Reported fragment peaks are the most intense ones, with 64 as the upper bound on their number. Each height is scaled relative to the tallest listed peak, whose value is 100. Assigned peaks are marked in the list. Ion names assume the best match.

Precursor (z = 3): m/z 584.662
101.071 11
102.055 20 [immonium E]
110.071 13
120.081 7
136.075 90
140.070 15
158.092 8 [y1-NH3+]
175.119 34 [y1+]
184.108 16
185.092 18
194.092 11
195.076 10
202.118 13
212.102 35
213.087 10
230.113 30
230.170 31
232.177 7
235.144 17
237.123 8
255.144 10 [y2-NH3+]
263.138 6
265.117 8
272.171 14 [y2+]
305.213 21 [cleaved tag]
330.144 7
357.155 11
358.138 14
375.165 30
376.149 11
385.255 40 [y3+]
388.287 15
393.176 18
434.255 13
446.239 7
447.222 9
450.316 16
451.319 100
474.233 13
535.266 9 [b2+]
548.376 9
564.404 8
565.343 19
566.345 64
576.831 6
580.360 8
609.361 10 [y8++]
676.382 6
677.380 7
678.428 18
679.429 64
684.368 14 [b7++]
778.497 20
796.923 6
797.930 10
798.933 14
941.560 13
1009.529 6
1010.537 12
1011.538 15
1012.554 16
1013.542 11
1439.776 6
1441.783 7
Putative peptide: [TMTpro]-DN[Deamidated]GVK[TMTpro]EDIPR (low, 40%)

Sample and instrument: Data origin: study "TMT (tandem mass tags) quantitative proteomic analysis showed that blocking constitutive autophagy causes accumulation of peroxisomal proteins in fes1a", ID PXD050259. This one is from Arabidopsis thaliana. Conditions of this sample: material: seedlings; medium: MS solid medium. The sample was digested using trypsin. Mass spectrometer: Q Exactive HF. Fragmentation method: HCD.